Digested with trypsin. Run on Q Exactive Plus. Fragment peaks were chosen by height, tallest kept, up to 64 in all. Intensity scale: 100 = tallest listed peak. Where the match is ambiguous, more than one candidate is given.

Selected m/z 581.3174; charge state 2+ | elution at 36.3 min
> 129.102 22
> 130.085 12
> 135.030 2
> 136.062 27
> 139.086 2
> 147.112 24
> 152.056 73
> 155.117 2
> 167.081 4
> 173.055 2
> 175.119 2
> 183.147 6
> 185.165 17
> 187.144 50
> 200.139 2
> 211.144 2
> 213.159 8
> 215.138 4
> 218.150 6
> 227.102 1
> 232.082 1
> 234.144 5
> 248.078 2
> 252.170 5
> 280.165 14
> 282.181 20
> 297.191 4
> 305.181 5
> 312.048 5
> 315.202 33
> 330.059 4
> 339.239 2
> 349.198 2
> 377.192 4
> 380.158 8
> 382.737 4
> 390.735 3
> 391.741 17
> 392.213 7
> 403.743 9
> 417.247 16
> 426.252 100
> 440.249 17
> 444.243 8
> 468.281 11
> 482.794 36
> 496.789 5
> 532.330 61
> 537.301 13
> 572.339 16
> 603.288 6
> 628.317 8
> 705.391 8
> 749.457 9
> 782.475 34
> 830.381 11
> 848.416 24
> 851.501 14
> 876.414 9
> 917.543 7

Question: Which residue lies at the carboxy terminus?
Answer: It is lysine (K).

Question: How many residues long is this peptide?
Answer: The peptide has 10 residues.

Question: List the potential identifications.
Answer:
- VLS(+79.97)PIKEPAK, almost certain, 99%

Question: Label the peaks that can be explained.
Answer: {"147.11": "y(1)", "218.15": "y(2)", "315.20": "y(3)", "444.24": "y(4)", "572.34": "y(5)", "782.48": "y(7)", "391.74": "y(7) 2+", "213.16": "b(2)", "380.16": "b(3)", "129.10": "y(1)-H2O", "130.09": "y(1)-NH3", "200.14": "y(2)-H2O", "297.19": "y(3)-H2O", "382.74": "y(7)-H2O 2+", "851.50": "y(8)-H3PO4", "426.25": "y(8)-H3PO4 2+", "482.79": "y(9)-H3PO4 2+", "282.18": "b(3)-H3PO4", "749.46": "b(7)-H3PO4", "917.54": "b(9)-H3PO4", "185.17": "a(2)", "532.33": "parent-H3PO4 2+", "183.15": "int PI-CO", "211.14": "int PI", "227.10": "int EP", "339.24": "int PIK", "468.28": "int PIKE"}

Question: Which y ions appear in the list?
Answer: y1, y2, y3, y4, y5 and y7.

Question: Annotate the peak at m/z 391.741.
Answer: Assignment for m/z 391.741: y(7) 2+, i.e. the last 7 residues (PIKEPAK), charge 2+.

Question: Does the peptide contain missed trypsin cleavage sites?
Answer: Cleavage was missed after K6, for a total of 1.